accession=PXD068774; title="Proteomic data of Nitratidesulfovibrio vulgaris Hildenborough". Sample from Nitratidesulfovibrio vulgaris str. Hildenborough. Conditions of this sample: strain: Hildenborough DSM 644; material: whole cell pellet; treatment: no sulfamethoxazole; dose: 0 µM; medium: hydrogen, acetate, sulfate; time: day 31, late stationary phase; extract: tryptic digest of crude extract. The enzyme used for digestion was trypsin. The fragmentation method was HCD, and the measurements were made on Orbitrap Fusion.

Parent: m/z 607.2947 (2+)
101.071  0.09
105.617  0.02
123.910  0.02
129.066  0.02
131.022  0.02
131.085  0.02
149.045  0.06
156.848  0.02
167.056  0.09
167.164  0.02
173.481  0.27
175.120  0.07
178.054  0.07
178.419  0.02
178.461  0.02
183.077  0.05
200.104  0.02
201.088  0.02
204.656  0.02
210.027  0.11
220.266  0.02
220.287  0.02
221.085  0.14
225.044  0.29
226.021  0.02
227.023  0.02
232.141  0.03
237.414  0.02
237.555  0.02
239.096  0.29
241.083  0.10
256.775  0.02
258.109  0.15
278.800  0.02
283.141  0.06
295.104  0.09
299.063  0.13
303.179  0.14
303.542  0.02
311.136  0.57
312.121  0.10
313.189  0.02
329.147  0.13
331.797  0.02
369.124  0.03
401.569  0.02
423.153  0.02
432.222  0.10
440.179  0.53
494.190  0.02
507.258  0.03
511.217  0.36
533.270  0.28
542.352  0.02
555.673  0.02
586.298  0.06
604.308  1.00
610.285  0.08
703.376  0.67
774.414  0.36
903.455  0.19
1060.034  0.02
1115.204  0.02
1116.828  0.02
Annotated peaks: {"y1": 175.12, "y2": 232.14, "y3": 303.18, "y4": 432.22, "y5": 533.27, "y6": 604.31, "y7": 703.38, "y8": 774.41, "y9": 903.46, "b2": 183.08, "b3": 311.14, "b4": 440.18, "b5": 511.22, "b6": 610.29, "y6-H2O": 586.30, "y10-H2O^2": 507.26, "b4-NH3": 423.15, "b5-NH3": 494.19, "a3": 283.14, "AG internal": 129.07, "AQ internal": 200.10, "EA internal": 201.09, "QE internal": 258.11, "AQE internal": 329.15, "Q immonium": 101.07}
Top hit: (pyro)-QAQEAVATEAGR
ID confidence: 99%
Next best: none
PTMs: cyclisation to pyroglutamate on the N-terminus
Elemental formula: C49H80N16O20
Theoretical neutral mass: 1212.5735 Da
Error: +1.1 ppm
Backbone bonds with an ion: 10 of 11
Taxon: Nitratidesulfovibrio vulgaris
Precursor neutral mass: 1212.575 Da
Stretches of unproven order: Q1-A2